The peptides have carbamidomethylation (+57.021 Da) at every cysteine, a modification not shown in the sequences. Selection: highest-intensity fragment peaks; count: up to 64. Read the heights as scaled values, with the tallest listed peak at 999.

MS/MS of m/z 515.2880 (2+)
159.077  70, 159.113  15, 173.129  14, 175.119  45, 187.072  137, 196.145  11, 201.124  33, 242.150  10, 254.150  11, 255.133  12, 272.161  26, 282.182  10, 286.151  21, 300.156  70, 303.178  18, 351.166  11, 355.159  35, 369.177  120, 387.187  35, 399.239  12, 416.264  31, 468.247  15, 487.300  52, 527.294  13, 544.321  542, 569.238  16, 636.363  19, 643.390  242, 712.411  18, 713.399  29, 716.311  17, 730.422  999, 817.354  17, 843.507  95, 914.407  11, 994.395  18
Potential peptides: {"DAISVGALQR": "almost certain, 99%"}
Precursor mass error: -0.0 ppm
Fragment ions: 730.422 is y7, 544.321 is y5, 643.390 is y6, 187.072 is b2, 369.177 is b4-H2O, 843.507 is y8, 300.156 is b3, 159.077 is a2, 487.300 is y4, 175.119 is y1, 387.187 is b4, 201.124 is int(IS), 416.264 is y3, 713.399 is y7-NH3, 272.161 is a3, 286.151 is y2-NH3, 303.178 is y2, 712.411 is y7-H2O, 468.247 is b5-H2O, 173.129 is int(IS-CO), 527.294 is y5-NH3, 399.239 is y3-NH3, 242.150 is int(LQ)

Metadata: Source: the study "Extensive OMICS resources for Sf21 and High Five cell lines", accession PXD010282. Organisms in this study: Spodoptera frugiperda and Trichoplusia ni. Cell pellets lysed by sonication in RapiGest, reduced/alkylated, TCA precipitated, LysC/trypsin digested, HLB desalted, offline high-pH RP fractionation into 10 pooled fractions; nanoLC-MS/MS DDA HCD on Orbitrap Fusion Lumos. Proteolytic enzyme: trypsin. Charge deconvolution was applied to those fragments whose charge was readable.